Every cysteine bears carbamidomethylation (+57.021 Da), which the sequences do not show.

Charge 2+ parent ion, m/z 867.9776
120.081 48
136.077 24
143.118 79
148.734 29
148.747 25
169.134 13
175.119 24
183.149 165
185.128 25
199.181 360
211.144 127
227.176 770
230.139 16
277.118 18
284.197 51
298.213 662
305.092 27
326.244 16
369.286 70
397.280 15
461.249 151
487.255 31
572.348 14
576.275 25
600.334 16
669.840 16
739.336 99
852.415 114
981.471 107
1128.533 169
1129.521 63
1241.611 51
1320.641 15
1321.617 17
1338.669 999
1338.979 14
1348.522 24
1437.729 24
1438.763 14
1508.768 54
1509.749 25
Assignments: y1 at 175.119; y4 at 461.249; y5 at 576.275; y6 at 739.336; y7 at 852.415; y8 at 981.471; y9 at 1128.533; y10 at 1241.611; y11 at 1338.669; y11(2+) at 669.840; y12 at 1437.729; y13 at 1508.768; b2 at 227.176; b3 at 298.213; b4 at 397.280; y11-H2O at 1320.641; a2 at 199.181; a4 at 369.286; internal-PL-CO at 183.149; internal-LA at 185.128; internal-PL at 211.144; internal-FE at 277.118; internal-LAV at 284.197; internal-PLFE at 487.255; Imm-F at 120.081; Imm-Y at 136.077
Plausible peptides: {"LLAVPLFELYDNTAR": 0.99}
Modified residues: none | Elemental formula: C81H127N19O23 | Precursor error: +3.1 ppm | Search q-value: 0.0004 | From protein: Cleavage and polyadenylation specificity factor subunit 5 (SMACR_01968, A0A8S8ZQR3) | Precursor neutral mass: 1733.941 Da | Residues the ladder does not order: N12-A14

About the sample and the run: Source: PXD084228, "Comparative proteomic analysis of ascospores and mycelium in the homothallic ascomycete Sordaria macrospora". Sampled organism(s): Sordaria macrospora. Sample conditions: genotype: wild type; medium: SWG medium. Proteolytic enzyme: trypsin. Acquisition details: instrument Q Exactive HF, fragmentation HCD.